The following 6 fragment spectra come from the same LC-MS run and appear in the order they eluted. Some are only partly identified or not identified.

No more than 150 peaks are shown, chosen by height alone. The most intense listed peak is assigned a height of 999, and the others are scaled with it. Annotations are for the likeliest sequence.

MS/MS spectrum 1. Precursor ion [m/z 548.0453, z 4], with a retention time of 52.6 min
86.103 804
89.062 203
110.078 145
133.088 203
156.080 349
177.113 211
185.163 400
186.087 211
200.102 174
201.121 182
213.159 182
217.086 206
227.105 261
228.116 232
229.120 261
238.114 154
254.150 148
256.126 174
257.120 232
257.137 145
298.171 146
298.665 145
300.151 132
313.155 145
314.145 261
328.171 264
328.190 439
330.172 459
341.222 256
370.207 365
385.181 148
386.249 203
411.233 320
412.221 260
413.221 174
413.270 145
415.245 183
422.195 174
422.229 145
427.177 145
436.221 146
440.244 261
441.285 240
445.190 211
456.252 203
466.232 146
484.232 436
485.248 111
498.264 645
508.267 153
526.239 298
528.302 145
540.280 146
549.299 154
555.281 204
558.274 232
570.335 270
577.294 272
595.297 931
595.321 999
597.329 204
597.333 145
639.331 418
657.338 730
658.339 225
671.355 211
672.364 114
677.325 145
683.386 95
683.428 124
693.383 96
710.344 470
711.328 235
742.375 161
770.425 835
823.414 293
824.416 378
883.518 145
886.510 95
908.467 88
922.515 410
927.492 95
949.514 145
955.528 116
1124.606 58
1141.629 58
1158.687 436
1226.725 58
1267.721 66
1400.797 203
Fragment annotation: 411.233 (y4); 498.264 (y5 +S); 595.321 (y6 +P); 710.344 (y7 +D); 823.414 (y8 +I); 412.221 (y8^2+); 922.515 (y9 +V); 213.159 (b2 +IV); 328.190 (b3 +D); 528.302 (b5 +LS); 657.338 (b6 +E); 770.425 (b7 +I); 883.518 (b8 +I); 639.331 (b6-H2O); 185.163 (a2); 256.126 (int(PSA)); 314.145 (int(NAQ)); 370.207 (int(IANA)); 385.181 (int(ANAQ)); 445.190 (int(DLSE)); 658.339 (b6 M+1)
Best candidate: IVDLSEIIANAQVIDPSALAH
ID confidence: near certain, 99%
Molecular formula: C97H161N25O32; Precursor mass error: -10.0 ppm; Bonds covered: 12 of 20

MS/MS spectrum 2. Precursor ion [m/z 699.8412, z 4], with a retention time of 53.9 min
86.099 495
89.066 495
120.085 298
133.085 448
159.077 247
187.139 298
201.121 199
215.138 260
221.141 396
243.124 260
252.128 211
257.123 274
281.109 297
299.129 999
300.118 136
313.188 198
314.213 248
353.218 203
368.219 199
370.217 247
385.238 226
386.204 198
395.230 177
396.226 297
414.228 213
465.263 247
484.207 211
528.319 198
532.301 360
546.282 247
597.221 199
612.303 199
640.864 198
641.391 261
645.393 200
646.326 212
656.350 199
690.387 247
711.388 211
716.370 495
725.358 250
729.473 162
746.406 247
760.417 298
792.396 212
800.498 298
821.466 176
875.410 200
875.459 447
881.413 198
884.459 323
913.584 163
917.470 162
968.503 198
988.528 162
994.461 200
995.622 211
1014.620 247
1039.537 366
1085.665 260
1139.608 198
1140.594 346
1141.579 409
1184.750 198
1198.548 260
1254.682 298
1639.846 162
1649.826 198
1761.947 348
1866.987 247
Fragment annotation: 546.282 (y4); 716.370 (y6 +GL); 994.461 (y8 +YD); 1198.548 (y10 +GF); 792.396 (y13^2+ +AK[+57.0215]E); 884.459 (y15^2+ +AL); 1866.987 (y16 +V); 875.459 (y15-H2O^2+); 159.077 (a2); 86.099 (Imm-L/I)
Best candidate: DAPQAVSNFVALAK[+57.0215]EGFYDGLSFHR
ID confidence: long shot, 10%
Not ruled out: DAPQAVSNFVALAKE[+57.0215]GFYDGLSFHR [long shot, 10%]; DAPQAVSNFVALAKEGFYD[+57.0215]GLSFHR [long shot, 10%]
Same sequence; the site is what is uncertain.

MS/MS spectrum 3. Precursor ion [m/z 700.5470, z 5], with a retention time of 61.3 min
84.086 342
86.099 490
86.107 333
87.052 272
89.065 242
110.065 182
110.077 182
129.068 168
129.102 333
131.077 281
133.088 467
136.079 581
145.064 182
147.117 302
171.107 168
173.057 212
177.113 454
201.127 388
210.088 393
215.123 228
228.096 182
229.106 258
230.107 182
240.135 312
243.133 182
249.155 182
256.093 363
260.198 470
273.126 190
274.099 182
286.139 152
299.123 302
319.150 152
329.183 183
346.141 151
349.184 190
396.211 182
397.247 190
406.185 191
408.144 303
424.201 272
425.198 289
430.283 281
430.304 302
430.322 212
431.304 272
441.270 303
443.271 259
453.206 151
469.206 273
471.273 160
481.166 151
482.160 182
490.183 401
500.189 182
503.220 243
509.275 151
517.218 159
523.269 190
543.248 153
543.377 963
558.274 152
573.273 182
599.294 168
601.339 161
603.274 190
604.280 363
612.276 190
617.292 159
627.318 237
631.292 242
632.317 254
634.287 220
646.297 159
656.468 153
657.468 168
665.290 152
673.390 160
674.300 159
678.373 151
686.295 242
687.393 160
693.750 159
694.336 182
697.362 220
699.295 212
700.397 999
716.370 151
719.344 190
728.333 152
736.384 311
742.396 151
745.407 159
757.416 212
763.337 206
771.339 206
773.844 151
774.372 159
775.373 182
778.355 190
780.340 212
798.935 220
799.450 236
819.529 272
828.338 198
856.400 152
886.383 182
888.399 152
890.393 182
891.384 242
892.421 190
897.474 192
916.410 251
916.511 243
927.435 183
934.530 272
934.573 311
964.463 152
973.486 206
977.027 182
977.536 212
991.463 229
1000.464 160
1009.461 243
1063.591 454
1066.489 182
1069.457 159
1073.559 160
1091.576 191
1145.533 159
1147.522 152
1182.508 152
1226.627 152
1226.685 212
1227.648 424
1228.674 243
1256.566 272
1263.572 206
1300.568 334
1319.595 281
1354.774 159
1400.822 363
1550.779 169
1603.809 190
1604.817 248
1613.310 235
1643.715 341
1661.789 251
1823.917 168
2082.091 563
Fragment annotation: 260.198 (y2 +LK); 430.304 (y4 +GL); 543.377 (y5 +L); 656.468 (y6 +L); 819.529 (y7 +Y); 934.573 (y8 +D); 1063.591 (y9 +E); 1226.685 (y10 +Y); 1354.774 (y11 +K); 742.396 (y12^2+ +E); 798.935 (y13^2+ +L); 977.027 (y17^2+); 2082.091 (y18 +E); 1613.310 (y28^2+); 173.057 (b2 +N[+0.9840]G); 274.099 (b3 +T); 773.844 (b14^2+); 916.410 (b17^2+ +DLG); 129.102 (y1-H2O); 1604.817 (y28-NH3^2+); 256.093 (b3-H2O); 1300.568 (b12-H2O); 1643.715 (b15-H2O); 286.139 (int(DLG)); 86.099 (Imm-L/I); 977.536 (y17^2+ M+1)
Best candidate: N[+0.9840]GTQDLQHSAQHVEDLGALEKYEDYLLGLLK
ID confidence: very likely, 85%
Molecular formula: C154H240N40O53; Precursor mass error: -9.4 ppm; Bonds covered: 16 of 30

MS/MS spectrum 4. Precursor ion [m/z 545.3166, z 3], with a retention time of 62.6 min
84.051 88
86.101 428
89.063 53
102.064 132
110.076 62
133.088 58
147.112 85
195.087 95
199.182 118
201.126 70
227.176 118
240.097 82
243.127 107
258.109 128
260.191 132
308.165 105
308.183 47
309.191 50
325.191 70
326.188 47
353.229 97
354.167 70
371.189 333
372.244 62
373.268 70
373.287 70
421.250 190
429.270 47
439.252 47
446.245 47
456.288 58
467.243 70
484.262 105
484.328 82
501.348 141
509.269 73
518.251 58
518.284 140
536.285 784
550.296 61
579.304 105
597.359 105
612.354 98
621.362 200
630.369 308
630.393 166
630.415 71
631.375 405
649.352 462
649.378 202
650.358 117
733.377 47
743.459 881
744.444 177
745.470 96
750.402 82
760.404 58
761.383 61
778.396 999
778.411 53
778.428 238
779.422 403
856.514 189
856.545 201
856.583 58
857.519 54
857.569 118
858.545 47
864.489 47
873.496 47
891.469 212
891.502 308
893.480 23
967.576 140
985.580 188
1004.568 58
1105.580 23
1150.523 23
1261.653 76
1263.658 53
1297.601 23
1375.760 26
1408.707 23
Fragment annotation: 147.112 (y1 +K); 373.287 (y3 +IL); 501.348 (y4 +Q); 630.393 (y5 +E); 743.459 (y6 +L); 372.244 (y6^2+); 856.545 (y7 +I); 985.580 (y8 +E); 195.087 (b2 +HG); 421.250 (b4 +LL); 536.285 (b5 +D); 649.378 (b6 +L); 325.191 (b6^2+); 778.411 (b7 +E); 891.502 (b8 +I); 446.245 (b8^2+); 1004.568 (b9 +L); 967.576 (y8-H2O); 518.284 (b5-H2O); 760.404 (b7-H2O); 873.496 (b8-H2O)
Best candidate: HGLLDLEILEQILK
ID confidence: near certain, 99%
Molecular formula: C75H128N18O22; Precursor mass error: -10.4 ppm; Bonds covered: 10 of 13

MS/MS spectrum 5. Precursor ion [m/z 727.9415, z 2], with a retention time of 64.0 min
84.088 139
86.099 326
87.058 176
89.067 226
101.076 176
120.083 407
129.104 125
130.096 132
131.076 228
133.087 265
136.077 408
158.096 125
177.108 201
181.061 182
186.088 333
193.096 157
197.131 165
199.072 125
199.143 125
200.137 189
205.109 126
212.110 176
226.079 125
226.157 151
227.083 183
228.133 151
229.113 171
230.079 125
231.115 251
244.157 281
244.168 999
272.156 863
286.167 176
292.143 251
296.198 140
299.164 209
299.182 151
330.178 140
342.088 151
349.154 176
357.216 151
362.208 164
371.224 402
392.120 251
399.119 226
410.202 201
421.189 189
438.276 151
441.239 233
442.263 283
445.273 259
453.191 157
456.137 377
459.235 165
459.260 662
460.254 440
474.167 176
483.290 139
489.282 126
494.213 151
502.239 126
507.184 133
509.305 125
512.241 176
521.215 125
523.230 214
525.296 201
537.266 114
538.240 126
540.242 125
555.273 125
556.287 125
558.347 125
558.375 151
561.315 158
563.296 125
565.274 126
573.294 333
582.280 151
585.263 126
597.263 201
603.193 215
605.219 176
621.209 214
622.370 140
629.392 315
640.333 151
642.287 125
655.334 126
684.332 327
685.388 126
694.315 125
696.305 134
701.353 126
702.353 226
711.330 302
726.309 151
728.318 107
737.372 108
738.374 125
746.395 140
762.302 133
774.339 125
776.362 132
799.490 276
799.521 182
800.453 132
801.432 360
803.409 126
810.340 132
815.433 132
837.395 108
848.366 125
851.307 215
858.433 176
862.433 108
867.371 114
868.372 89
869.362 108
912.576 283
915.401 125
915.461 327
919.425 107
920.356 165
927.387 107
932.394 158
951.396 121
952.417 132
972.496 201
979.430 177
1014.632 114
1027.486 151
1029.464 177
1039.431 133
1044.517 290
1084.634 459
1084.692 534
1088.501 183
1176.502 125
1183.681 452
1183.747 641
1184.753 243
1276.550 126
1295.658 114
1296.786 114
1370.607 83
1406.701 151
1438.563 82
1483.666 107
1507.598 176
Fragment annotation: 445.273 (y4); 558.347 (y5 +L); 629.392 (y6 +A); 799.490 (y8 +AV); 912.576 (y9 +L); 1084.692 (y11 +AT); 1183.747 (y12 +V); 272.156 (b2 +[+57.0215]-TL); 371.224 (b3 +V); 442.263 (b4 +A); 525.296 (b5-H2O); 244.168 (a2); 86.099 (Imm-L/I); 1184.753 (y12 M+1)
Best candidate: [+57.0215]-TLVATLAVALNALK
ID confidence: toss-up, 45%

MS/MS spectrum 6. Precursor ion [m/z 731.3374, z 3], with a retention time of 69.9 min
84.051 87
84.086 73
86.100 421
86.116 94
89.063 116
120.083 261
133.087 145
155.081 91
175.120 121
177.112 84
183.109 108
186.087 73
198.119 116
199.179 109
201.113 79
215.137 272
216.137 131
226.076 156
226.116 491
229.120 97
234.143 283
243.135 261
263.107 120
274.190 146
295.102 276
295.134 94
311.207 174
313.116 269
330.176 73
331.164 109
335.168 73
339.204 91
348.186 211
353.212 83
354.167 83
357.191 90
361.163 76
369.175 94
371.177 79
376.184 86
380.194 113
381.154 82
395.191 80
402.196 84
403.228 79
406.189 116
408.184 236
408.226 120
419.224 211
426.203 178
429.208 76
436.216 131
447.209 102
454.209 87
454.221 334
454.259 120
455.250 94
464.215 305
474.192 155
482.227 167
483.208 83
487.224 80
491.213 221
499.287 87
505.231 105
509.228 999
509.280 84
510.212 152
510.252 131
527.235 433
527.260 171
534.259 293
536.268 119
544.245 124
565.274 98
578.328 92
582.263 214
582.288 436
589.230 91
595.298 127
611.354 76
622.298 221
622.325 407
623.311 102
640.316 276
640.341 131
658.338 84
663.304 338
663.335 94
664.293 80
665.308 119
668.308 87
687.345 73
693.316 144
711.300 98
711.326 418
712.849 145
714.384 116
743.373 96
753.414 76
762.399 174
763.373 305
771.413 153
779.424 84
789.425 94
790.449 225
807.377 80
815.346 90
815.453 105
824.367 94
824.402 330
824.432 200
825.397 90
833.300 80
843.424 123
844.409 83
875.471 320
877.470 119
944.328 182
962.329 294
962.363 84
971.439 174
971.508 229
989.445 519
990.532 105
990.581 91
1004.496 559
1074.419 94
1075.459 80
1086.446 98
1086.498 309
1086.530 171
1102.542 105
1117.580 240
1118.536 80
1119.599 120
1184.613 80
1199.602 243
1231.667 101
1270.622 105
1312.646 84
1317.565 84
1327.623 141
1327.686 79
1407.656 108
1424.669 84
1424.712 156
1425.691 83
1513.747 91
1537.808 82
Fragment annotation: 175.120 (y1 +R); 274.190 (y2 +V); 403.228 (y3 +E); 534.259 (y4 +M); 663.304 (y5 +E); 875.471 (y7 +LV); 1004.496 (y8 +E); 1117.580 (y9 +L); 474.192 (b4); 589.230 (b5 +D); 1074.419 (b9); 944.328 (b8-NH3)
Best candidate: QDMVDDQELLELVEMEVR isolated at M+1
ID confidence: toss-up, 60%
Not ruled out: QDMVDDQ[+0.9840]ELLELVEMEVR [long shot, 10%]; Q[+0.9840]DMVDDQELLELVEMEVR [long shot, 5%]

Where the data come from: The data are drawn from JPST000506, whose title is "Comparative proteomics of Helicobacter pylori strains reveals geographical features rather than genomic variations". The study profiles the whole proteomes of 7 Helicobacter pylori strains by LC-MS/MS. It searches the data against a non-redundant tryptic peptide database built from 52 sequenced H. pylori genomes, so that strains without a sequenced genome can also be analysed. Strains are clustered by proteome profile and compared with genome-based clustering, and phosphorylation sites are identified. Proteolytic enzyme: trypsin.